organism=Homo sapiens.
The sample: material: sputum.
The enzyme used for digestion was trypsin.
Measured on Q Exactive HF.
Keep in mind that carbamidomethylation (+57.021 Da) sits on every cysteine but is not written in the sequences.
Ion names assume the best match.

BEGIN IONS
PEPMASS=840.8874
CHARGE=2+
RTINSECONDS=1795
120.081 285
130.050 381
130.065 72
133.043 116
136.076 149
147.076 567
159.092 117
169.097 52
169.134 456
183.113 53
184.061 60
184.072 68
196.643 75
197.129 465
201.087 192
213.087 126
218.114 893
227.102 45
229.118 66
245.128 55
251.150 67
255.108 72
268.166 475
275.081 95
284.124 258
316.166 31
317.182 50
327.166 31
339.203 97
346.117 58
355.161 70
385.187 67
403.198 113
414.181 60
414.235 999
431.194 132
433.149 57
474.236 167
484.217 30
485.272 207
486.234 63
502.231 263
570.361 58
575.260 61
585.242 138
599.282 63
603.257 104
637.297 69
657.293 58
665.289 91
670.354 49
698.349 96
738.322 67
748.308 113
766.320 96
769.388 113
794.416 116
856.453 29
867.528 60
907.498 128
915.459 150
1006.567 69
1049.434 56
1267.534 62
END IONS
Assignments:
120.081 → Imm-F
130.050 → y1-NH3
133.043 → Imm-C(cam)
136.076 → Imm-Y
147.076 → y1
169.097 → int AP
169.134 → int PV-CO
197.129 → int PV
201.087 → y2-NH3
213.087 → int PD
218.114 → y2
268.166 → int APV
275.081 → b3
284.124 → int PDA
316.166 → int FAP
317.182 → y3
339.203 → int APVA
346.117 → b4
414.235 → y4
431.194 → int PDAF
433.149 → b5
485.272 → y5
502.231 → int PDAFA
575.260 → a7
585.242 → b7-H2O
599.282 → int PDAFAP
603.257 → b7
738.322 → a8
748.308 → b8-H2O
766.320 → b8
915.459 → y9
1049.434 → b11
1267.534 → b13
Peptide candidates:
* GGCASGLYPDAFAPVAQ, probability 0.99
Chemical formula: C74H109N19O24S; Theoretical neutral mass: 1679.7614 Da; Share of listed intensity explained: 76%; Bonds covered: 11 of 16; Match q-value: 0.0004; Protein match: Neutrophil elastase (ELANE, P08246); Position in protein: 221-237; Organism: Homo sapiens; Termini: one end was not made by the enzyme; Order not fixed by the main ion series: G1-C3, G6-L7, P9-A11